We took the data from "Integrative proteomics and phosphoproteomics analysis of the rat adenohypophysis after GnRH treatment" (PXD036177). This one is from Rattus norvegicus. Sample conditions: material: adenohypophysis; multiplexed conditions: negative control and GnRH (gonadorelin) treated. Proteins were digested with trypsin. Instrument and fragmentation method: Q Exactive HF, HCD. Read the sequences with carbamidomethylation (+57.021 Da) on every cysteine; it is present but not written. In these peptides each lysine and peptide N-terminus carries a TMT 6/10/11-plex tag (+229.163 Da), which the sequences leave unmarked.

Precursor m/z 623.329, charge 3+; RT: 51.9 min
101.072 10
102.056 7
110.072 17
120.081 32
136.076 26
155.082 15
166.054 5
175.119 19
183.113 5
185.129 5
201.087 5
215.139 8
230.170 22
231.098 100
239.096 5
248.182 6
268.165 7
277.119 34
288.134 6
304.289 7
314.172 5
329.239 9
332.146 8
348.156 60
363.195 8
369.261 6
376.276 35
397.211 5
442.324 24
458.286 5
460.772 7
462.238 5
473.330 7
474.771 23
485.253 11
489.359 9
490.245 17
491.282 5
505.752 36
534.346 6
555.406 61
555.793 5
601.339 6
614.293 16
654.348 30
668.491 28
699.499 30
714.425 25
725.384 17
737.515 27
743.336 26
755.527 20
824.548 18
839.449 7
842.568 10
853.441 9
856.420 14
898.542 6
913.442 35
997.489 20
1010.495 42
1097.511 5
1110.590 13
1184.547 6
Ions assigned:
  231.098 y2
  120.081 imm F
  654.348 b4
  136.076 imm Y
  230.170 whole tag
  997.489 b8
  725.384 b5
  1110.590 b9
  101.072 imm Q
  853.441 b6
  332.146 y3
  102.056 imm E
  491.282 b3
  314.172 LAE internal
Possible sequences:
  FGGYAQSGLLAEITPD (prob. 0.99)
Modified residues: only the fixed ones
Bonds covered: 8 of 15
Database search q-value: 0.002
Source protein: Maltose/maltodextrin-binding periplasmic protein (malE, P0AEX9)
Protein's organism: Escherichia coli
Specificity: one end was not made by the enzyme